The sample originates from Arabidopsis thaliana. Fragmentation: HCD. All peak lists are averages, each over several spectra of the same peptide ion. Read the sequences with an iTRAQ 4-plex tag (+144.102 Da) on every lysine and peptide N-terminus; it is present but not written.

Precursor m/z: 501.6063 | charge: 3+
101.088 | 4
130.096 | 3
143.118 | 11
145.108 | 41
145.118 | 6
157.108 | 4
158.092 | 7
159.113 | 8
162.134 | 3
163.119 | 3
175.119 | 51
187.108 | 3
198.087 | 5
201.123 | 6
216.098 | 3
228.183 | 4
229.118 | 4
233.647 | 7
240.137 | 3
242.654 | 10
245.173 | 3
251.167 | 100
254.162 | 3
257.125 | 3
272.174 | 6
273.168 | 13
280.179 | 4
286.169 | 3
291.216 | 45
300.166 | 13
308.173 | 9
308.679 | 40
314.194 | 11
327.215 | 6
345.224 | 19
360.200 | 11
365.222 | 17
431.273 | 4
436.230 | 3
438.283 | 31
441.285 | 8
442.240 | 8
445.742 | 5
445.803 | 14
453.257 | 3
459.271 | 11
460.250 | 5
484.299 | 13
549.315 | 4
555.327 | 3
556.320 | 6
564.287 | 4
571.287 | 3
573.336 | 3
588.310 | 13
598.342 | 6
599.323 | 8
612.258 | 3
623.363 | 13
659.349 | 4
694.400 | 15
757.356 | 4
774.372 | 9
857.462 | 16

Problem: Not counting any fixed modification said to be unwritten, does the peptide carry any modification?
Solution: Yes, deamidation on N8.

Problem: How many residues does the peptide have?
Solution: 12 residues long.

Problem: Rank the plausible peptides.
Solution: QSVEADIN[+0.9840]GLRR - secure

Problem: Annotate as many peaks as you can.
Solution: [(175.119, "y1 +R"), (251.167, "y4++ +GLR"), (308.679, "y5++ +N[+0.9840]"), (365.222, "y6++ +I"), (273.168, "b1 +Q"), (360.200, "b2 +S"), (459.271, "b3 +V"), (588.310, "b4 +E"), (659.349, "b5 +A"), (774.372, "b6 +D"), (157.108, "y1-H2O"), (158.092, "y1-NH3"), (314.194, "y2-NH3"), (484.299, "y4-NH3"), (242.654, "y4-NH3++"), (599.323, "y5-NH3"), (300.166, "y5-NH3++"), (442.240, "b3-NH3"), (571.287, "b4-NH3"), (245.173, "a1"), (431.273, "a3"), (159.113, "int(SV-CO)"), (187.108, "int(SV)"), (201.123, "int(VE-CO)"), (229.118, "int(VE)"), (327.215, "int(GLR)"), (145.108, "cleaved tag")]

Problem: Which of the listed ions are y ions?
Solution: y1, y4, y5 and y6.